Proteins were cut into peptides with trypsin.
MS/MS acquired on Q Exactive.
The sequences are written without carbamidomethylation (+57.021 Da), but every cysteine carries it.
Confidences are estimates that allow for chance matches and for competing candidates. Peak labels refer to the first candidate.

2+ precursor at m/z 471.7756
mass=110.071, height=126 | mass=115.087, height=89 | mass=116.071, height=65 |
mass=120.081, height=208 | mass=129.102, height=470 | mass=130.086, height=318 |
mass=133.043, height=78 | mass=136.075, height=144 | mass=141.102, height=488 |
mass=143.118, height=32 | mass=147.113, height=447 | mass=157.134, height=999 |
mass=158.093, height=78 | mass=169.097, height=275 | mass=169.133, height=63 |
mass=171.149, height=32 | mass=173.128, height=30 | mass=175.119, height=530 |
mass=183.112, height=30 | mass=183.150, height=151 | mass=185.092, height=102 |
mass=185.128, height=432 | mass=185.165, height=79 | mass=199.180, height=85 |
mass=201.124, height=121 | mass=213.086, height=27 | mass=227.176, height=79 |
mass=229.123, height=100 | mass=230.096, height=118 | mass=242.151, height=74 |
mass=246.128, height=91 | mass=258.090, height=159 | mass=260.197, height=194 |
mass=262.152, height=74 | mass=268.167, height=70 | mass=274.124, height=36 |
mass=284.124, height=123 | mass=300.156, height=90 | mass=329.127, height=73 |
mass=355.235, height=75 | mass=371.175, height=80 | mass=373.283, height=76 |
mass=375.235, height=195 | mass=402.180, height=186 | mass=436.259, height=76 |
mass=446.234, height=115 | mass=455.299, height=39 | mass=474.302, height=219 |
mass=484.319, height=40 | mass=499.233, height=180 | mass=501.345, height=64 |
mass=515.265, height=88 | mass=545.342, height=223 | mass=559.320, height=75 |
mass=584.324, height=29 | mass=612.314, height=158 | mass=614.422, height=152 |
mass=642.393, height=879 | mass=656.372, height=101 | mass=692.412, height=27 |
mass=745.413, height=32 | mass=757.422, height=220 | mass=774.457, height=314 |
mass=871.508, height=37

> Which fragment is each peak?
- y1-H2O, 129.102
- y1-NH3, 130.086
- imm(C(cam)), 133.043
- a2, 141.102
- y1, 147.113
- b2, 169.097
- y2, 260.197
- b3, 329.127
- internal-IQI, 355.235
- internal-PCI, 371.175
- y3, 373.283
- internal-CIQ, 402.180
- y7^2+, 436.259
- y4-NH3, 484.319
- internal-PCIQ, 499.233
- y4, 501.345
- internal-CIQI, 515.265
- internal-PCIQI, 612.314
- y5, 614.422
- y6-NH3, 757.422
- y6, 774.457
- y7, 871.508

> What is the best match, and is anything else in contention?
APCIQIIK [0.99]
Probably co-isolated: ALDPAVLSR (2+, m/z 471.27): y1 175.119, b2 185.128, y2 262.152, b3 300.156, y3 375.235, y4 474.302, y5 545.342, y6 642.393